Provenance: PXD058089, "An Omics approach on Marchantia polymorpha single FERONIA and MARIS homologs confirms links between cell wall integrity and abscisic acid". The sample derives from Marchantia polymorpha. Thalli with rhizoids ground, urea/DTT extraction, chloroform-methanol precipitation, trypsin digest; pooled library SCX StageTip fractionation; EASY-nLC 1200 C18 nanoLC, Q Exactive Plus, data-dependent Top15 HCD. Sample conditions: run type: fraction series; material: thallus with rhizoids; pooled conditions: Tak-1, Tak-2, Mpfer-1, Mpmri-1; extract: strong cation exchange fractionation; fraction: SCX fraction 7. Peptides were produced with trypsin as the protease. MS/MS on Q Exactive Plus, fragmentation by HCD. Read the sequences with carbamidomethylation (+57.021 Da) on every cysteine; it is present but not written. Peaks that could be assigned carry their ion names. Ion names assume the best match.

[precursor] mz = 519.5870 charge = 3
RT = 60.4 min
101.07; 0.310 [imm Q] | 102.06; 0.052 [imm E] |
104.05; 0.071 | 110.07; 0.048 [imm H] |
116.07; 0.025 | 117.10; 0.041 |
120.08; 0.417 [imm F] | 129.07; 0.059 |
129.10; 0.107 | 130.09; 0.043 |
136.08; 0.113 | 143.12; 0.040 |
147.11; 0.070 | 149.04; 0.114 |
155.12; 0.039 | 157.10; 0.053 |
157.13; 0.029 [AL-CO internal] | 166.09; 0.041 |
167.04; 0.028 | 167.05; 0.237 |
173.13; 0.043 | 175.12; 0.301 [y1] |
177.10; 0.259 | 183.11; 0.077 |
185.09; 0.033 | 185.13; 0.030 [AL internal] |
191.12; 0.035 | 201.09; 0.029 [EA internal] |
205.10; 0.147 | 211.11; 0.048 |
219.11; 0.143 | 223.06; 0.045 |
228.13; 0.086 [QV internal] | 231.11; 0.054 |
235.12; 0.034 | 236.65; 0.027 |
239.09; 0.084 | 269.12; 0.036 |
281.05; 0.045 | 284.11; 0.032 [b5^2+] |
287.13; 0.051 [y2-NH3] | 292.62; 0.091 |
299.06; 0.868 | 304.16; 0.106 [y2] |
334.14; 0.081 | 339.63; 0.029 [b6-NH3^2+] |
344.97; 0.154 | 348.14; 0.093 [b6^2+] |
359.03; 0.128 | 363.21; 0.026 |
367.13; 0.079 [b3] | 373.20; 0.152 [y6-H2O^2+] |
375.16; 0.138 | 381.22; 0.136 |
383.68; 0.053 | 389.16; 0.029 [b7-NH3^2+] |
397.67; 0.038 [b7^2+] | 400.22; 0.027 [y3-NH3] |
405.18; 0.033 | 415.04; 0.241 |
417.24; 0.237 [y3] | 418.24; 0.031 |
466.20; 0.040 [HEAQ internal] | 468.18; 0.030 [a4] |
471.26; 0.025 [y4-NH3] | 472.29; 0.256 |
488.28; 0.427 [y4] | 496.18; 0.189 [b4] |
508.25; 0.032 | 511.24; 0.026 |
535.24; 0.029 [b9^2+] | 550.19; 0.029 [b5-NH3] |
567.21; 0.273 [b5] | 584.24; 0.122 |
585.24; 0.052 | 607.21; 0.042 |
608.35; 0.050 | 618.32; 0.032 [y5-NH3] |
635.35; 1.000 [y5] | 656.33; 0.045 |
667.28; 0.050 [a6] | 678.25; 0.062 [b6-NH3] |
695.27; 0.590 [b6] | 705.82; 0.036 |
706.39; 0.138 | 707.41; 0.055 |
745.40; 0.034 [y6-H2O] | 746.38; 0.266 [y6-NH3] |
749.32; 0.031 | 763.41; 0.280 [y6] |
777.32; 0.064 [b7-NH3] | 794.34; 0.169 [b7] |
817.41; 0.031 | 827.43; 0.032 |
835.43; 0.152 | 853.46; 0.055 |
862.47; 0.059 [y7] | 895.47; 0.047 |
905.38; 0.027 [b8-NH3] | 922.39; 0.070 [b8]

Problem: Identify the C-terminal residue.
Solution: Arginine (R).

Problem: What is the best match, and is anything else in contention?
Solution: DNHEAQVQFALER (high)
Likely co-fragmented peptide: M[Oxidation]VSDLTGMVVQPHK/3 at m/z 519.93, with 147.11 (y1), 334.14 (b3), 381.22 (y3), 608.35 (y5), 707.41 (y6), 895.47 (y8)